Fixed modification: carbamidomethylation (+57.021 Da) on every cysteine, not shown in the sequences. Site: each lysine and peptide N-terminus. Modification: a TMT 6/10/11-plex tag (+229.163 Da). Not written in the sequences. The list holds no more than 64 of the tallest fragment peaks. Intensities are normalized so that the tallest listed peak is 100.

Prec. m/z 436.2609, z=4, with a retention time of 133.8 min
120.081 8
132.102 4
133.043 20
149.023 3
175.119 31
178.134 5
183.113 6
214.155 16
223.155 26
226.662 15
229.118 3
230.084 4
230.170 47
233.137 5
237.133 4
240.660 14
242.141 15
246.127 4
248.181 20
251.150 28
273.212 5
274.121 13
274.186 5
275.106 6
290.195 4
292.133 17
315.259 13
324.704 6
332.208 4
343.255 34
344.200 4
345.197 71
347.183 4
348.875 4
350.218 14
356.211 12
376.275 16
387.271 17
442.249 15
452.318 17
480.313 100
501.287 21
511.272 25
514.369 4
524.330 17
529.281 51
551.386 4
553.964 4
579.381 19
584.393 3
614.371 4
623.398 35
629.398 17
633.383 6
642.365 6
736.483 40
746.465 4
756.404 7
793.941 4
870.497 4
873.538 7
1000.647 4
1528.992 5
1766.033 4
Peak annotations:
m/z 175.119: y1 +R
m/z 274.186: y2 +V
m/z 387.271: y3 +L
m/z 524.330: y4 +H
m/z 623.398: y5 +V
m/z 736.483: y6 +I
m/z 873.538: y7 +H
m/z 345.197: b1 +D
m/z 442.249: b2 +P
m/z 529.281: b3 +S
m/z 642.365: b4 +L
m/z 756.404: b5 +N
m/z 511.272: b3-18
m/z 501.287: a3
m/z 614.371: a4
m/z 350.218: int. HIV
m/z 230.170: whole tag
Candidate: DPSLNLHIVHLVR (confidence 99%)
Calculated monoisotopic mass: 1741.0202 Da
Precursor error: -3.3 ppm
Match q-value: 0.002
Organism: Homo sapiens
Residues the ladder does not order: none

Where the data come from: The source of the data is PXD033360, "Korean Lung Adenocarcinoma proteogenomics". Taxon: Homo sapiens. Sample conditions: material: lung tissue; clinical group: never-smoker lung adenocarcinoma without EGFR or ALK alteration; extract: tryptic peptides, high-pH reversed-phase fraction, global proteome; fraction: 8. The digesting enzyme was trypsin. Mass spectrometer Q Exactive, fragmentation HCD.